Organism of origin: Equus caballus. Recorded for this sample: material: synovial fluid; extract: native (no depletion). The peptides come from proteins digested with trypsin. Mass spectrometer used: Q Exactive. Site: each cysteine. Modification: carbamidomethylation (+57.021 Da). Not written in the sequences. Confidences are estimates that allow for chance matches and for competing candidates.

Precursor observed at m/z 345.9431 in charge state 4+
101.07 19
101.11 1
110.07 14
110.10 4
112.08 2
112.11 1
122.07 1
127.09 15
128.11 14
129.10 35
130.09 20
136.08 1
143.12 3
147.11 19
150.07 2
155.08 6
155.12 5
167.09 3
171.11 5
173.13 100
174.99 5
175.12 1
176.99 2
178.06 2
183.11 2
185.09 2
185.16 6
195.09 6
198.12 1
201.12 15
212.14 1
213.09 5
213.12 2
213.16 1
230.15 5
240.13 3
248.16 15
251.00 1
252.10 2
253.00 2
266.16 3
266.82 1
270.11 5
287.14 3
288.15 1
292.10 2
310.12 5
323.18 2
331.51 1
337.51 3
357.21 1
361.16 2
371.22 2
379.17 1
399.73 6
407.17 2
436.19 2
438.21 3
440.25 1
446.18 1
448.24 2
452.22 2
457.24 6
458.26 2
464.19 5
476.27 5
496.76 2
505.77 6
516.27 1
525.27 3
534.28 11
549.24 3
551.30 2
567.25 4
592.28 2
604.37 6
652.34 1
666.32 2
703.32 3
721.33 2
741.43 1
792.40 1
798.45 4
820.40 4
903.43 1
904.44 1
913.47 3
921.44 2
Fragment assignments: 147.11 y1+, 248.16 y2+, 476.27 y4+, 604.37 y5+, 741.43 y6+, 371.22 y6++, 798.45 y7+, 399.73 y7++, 266.82 y7+++, 913.47 y8+, 457.24 y8++, 505.77 y9++, 337.51 y9+++, 534.28 y10++, 201.12 b2+, 129.10 y1-H2O+, 130.09 y1-NH3+, 230.15 y2-H2O+, 458.26 y4-H2O+, 448.24 y8-H2O++, 496.76 y9-H2O++, 525.27 y10-H2O++, 183.11 b2-H2O+, 173.13 a2+, 127.09 int GP-CO, 143.12 int IG-CO, 155.08 int GP, 167.09 int GH-CO, 171.11 int IG, 185.09 int PD-CO, 185.16 int VI-CO, 195.09 int GH, 213.09 int PD, 213.16 int VI, 266.16 int HK, 270.11 int GPD, 310.12 int DGH, 323.18 int GHK, 357.21 int KEV, 407.17 int PDGH, 438.21 int DGHK, 452.22 int GHKE, 101.11 immonium K, 110.07 immonium H
Proposed sequence: TVIGPDGHKEVTK
Probability correct: 0.99
Mods: none
Molecular formula: C60H101N17O20
Calculated monoisotopic mass: 1379.7409 Da
Mass error: +1.7 ppm
Bond coverage: 10 of 12